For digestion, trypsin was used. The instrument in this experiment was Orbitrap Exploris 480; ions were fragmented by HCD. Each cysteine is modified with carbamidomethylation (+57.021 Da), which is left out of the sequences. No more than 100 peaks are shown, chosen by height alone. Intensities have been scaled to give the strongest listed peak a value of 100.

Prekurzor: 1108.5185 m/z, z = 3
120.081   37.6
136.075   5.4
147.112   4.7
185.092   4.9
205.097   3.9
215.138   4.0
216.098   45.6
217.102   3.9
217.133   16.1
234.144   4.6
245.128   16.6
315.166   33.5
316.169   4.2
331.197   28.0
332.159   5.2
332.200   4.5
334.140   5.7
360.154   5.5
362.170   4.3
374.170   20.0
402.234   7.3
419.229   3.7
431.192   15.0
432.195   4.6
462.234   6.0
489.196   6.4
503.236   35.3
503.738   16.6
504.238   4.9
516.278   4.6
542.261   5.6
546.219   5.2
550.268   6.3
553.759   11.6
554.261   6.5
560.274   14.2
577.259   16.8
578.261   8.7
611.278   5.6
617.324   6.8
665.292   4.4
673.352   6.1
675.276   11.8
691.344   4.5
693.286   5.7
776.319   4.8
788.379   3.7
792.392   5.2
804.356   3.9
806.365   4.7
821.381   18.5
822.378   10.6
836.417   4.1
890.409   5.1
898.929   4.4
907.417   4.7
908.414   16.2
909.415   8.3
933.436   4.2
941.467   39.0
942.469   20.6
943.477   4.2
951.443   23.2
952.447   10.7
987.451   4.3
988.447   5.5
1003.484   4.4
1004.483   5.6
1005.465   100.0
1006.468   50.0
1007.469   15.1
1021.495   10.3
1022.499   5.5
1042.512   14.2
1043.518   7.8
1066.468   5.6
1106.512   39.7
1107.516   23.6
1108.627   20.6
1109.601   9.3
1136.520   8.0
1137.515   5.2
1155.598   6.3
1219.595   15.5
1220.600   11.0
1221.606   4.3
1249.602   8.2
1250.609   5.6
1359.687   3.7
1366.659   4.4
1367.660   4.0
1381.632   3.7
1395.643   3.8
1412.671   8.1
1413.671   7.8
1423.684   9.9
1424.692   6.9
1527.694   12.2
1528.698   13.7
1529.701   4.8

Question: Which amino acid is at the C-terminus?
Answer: Lysine (K).

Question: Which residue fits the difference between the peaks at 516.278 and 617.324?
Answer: With a residue mass of 101.048, threonine (T) matches the gap of 101.046.

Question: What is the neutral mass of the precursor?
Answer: First m/z − 1.00728, then × 3: 3322.534 Da.

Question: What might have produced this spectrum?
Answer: TNVFDPFSLDLYDPFEGFLTPSGM[Oxidation]TNAPSK, probability 0.99

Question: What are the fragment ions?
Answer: {"120.081": "imm. F", "136.075": "imm. Y", "147.112": "y_1", "185.092": "int(PS)", "205.097": "int(GF)", "215.138": "int(LT)", "216.098": "b_2", "217.102": "b_2 isotope", "217.133": "int(PF-CO)", "234.144": "y_2", "245.128": "int(PF)", "315.166": "b_3", "316.169": "b_3 isotope", "331.197": "y_3", "332.159": "int(PFS)", "332.200": "y_3 isotope", "334.140": "int(FEG)", "360.154": "int(FDP)", "362.170": "int(VFD)", "374.170": "y_7-NH3++", "402.234": "y_4", "419.229": "int(GFLT)", "431.192": "int(PFEG)", "432.195": "int(PFEG) isotope", "462.234": "b_4", "489.196": "int(DPFE)", "503.236": "y_10++", "503.738": "y_10++ isotope", "504.238": "y_10++ 2nd isotope", "516.278": "y_5", "553.759": "y_11++", "554.261": "y_11++ isotope", "560.274": "int(PFSLD)", "577.259": "b_5", "578.261": "int(PFEGF)", "617.324": "y_6", "673.352": "int(PFSLDL)", "691.344": "int(PFEGFL)", "804.356": "b_7-NH3", "821.381": "b_7", "822.378": "b_7 isotope", "890.409": "b_8-H2O", "898.929": "y_17++", "908.414": "b_8", "909.415": "b_8 isotope", "941.467": "y_10-CH4SO", "942.469": "y_10-CH4SO isotope", "943.477": "y_10-CH4SO 2nd isotope", "987.451": "y_10-H2O", "988.447": "y_10-NH3", "1003.484": "b_9-H2O", "1005.465": "y_10", "1006.468": "y_10 isotope", "1007.469": "y_10 2nd isotope", "1021.495": "b_9", "1022.499": "b_9 isotope", "1042.512": "y_11-CH4SO", "1043.518": "y_11-CH4SO isotope", "1106.512": "y_11", "1107.516": "y_11 isotope", "1136.520": "b_10", "1137.515": "b_10 isotope", "1155.598": "y_12-CH4SO", "1219.595": "y_12", "1220.600": "y_12 isotope", "1221.606": "a_11", "1249.602": "b_11", "1250.609": "b_11 isotope", "1359.687": "y_14-CH4SO", "1366.659": "y_13", "1367.660": "y_13 isotope", "1395.643": "b_12-NH3", "1412.671": "b_12", "1413.671": "b_12 isotope", "1423.684": "y_14", "1424.692": "y_14 isotope", "1527.694": "b_13", "1528.698": "b_13 isotope", "1529.701": "b_13 2nd isotope"}

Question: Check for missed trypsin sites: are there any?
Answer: Count: 0.

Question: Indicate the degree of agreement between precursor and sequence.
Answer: A theoretical m/z of 1108.5199 puts the error at -1.3 ppm.

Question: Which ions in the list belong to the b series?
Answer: b2, b3, b4, b5, b7, b8, b9, b10, b11, b12 and b13.